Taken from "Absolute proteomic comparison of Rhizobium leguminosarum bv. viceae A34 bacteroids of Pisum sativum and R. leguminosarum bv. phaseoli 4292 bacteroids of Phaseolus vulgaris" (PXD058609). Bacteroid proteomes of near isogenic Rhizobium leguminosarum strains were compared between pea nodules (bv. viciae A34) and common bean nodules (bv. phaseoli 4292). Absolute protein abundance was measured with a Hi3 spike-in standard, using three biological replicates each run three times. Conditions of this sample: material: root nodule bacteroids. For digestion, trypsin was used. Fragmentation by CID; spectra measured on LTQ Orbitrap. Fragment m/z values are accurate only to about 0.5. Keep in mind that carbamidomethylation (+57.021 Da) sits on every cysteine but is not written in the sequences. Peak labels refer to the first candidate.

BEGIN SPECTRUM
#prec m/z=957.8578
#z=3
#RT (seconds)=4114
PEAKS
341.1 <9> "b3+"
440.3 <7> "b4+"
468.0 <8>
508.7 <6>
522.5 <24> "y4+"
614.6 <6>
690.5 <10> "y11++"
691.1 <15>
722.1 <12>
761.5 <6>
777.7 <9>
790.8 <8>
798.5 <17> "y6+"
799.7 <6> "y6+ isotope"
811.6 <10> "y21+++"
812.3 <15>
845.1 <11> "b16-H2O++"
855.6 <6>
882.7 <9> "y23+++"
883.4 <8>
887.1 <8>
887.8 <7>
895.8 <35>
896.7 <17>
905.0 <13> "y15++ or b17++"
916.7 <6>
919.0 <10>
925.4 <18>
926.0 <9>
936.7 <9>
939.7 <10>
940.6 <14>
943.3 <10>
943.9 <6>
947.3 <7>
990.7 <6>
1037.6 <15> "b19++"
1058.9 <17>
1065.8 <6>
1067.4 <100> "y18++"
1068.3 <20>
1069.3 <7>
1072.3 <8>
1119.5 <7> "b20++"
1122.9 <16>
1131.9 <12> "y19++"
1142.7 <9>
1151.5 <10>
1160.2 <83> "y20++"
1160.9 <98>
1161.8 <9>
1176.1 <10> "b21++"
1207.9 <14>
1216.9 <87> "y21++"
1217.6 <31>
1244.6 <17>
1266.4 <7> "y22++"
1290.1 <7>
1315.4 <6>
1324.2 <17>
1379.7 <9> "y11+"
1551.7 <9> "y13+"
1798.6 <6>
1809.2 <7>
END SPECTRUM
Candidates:
- IINVIGEPIDQKGDLTTEHYLPIHR	99%
Mods: none | Precursor error: +7.8 ppm | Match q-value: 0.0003 | Order not fixed by the main ion series: P8-K12, G13-D14, L15-H19, P22-R25